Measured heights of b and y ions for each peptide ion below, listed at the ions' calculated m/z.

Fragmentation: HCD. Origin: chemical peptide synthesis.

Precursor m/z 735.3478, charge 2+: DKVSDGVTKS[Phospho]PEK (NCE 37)
147.113 290 y1
244.129 999 b2
276.155 80 y2
343.198 869 b3
373.208 589 y3
430.230 170 b4
540.207 140 y4
545.257 250 b5
677.834 70 y12(2+)
701.346 190 b7
769.349 130 y6
802.394 110 b8
925.439 210 y8
930.489 280 b9
1040.466 90 y9
1127.498 310 y10
1226.566 150 y11

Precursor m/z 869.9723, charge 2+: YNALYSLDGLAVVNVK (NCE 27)
147.113 50 y1
246.181 40 y2
278.114 480 b2
349.151 999 b3
360.224 200 y3
459.293 230 y4
462.235 270 b4
558.361 120 y5
625.298 90 b5
629.398 190 y6
712.330 20 b6
742.482 40 y7
799.504 280 y8
914.531 410 y9
940.441 30 b8
1027.615 260 y10
1114.647 809 y11
1181.584 10 b11
1277.710 859 y12
1280.652 20 b12
1390.794 190 y13
1461.831 110 y14

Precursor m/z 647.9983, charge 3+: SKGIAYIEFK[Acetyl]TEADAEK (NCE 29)
147.113 120 y1
216.134 90 b2
273.156 10 b3
276.155 40 y2
347.193 100 y3
382.177 40 y7(2+)
386.240 60 b4
431.737 10 b8(2+)
457.277 80 b5
462.219 100 y4
467.230 130 y8(2+)
533.257 230 y5
540.764 160 y9(2+)
620.340 380 b6
662.299 320 y6
733.424 230 b7
763.347 999 y7
862.467 210 b8
933.452 300 y8
1009.535 130 b9
1080.521 230 y9
1209.563 100 y10

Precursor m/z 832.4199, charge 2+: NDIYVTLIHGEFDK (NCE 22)
230.077 500 b2
343.161 999 b3
506.225 500 b4
595.272 250 y5
605.293 250 b5
661.343 250 y11(2+)
717.885 749 y12(2+)
732.331 500 y6
845.415 500 y7
958.499 250 y8
1059.547 999 y9
1158.615 749 y10
1321.679 999 y11

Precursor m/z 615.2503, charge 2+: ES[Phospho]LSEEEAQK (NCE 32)
147.113 160 y1
275.171 120 y2
297.048 50 b2
346.208 240 y3
410.688 30 y7(2+)
475.251 230 y4
604.294 420 y5
733.336 420 y6
820.368 999 y7
933.452 80 y8

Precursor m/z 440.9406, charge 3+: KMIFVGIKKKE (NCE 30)
148.060 266 y1
260.143 67 b2
266.676 67 y4(2+)
276.155 283 y2
323.218 83 y5(2+)
351.729 216 y6(2+)
373.227 150 b3
401.263 333 y7(2+)
404.250 350 y3
474.797 649 y8(2+)
520.295 350 b4
523.333 216 b9(2+)
531.340 799 y9(2+)
532.345 616 y4
587.381 33 b10(2+)
596.860 999 y10(2+)
619.364 33 b5
645.429 100 y5
676.385 117 b6
702.451 632 y6
789.469 17 b7
801.519 383 y7
917.564 33 b8
948.588 316 y8
1061.672 33 y9

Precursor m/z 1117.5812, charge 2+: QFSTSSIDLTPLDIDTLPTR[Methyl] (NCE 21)
189.135 10 y1
276.134 30 b2
387.235 360 y3
464.214 20 b4
500.319 40 y4
551.246 20 b5
601.367 40 y5
638.278 20 b6
716.394 60 y6
751.362 100 b7
829.478 50 y7
866.389 80 b8
944.505 60 y8
979.473 150 b9
980.018 40 y18(2+)
1080.521 290 b10
1154.642 999 y10
1255.689 440 y11
1290.658 30 b12
1368.773 100 y12
1405.685 10 b13
1483.800 230 y13
1518.769 10 b14
1596.884 40 y14
1683.916 30 y15
1847.927 30 b17

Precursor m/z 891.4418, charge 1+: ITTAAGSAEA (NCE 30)
215.139 564 b2
219.098 322 y2
316.187 306 b3
377.167 161 y4
387.224 790 b4
434.188 242 y5
458.261 999 b5
505.225 902 y6
515.282 500 b6
576.262 435 y7
602.314 532 b7
673.352 354 b8
677.310 242 y8
802.394 483 b9

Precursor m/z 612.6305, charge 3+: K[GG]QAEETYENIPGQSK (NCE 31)
147.113 10 y1
234.145 30 y2
258.642 90 y5(2+)
362.203 20 y3
371.204 30 b2
401.190 10 b6(2+)
419.225 70 y4
442.241 30 b3
482.722 10 b7(2+)
516.278 999 y5
547.243 20 b8(2+)
571.283 40 b4
604.265 30 b9(2+)
629.362 60 y6
660.807 30 b10(2+)
700.326 70 b5
743.405 110 y7
801.374 190 b6
872.447 80 y8
964.437 100 b7
1035.510 20 y9
1093.480 60 b8
1207.523 80 b9

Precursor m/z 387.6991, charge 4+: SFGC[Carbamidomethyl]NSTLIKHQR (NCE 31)
175.119 330 y1
220.622 170 y3(2+)
235.108 250 b2
265.505 10 y6(3+)
284.669 270 y4(2+)
292.129 70 b3
303.178 260 y2
341.211 320 y5(2+)
397.753 460 y6(2+)
419.556 30 y10(3+)
440.236 999 y3
448.277 320 y7(2+)
452.160 20 b4
491.793 190 y8(2+)
548.815 180 y9(2+)
566.203 30 b5
568.331 839 y4
628.830 20 y10(2+)
657.341 30 y11(2+)
681.415 350 y5
794.500 80 y6
895.547 30 y7

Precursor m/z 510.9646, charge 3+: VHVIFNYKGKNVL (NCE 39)
132.102 110 y1
231.170 40 y2
237.135 999 b2
336.203 360 b3
449.287 80 b4
473.308 20 y4
530.330 60 y5
541.803 10 y9(2+)
596.355 30 b5
658.425 80 y6
710.398 20 b6
821.488 20 y7
935.531 20 y8
1082.599 30 y9

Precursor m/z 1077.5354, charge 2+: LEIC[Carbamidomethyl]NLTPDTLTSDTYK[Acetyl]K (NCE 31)
243.134 250 b2
317.218 110 y2
356.218 80 b3
480.282 70 y3
516.249 20 b4
581.329 140 y4
630.292 100 b5
696.356 70 y5
743.376 80 b6
783.388 140 y6
844.423 50 b7
884.436 170 y7
997.520 50 y8
1098.568 140 y9
1213.595 50 y10
1310.647 999 y11
1411.695 330 y12
1524.779 80 y13
1638.822 60 y14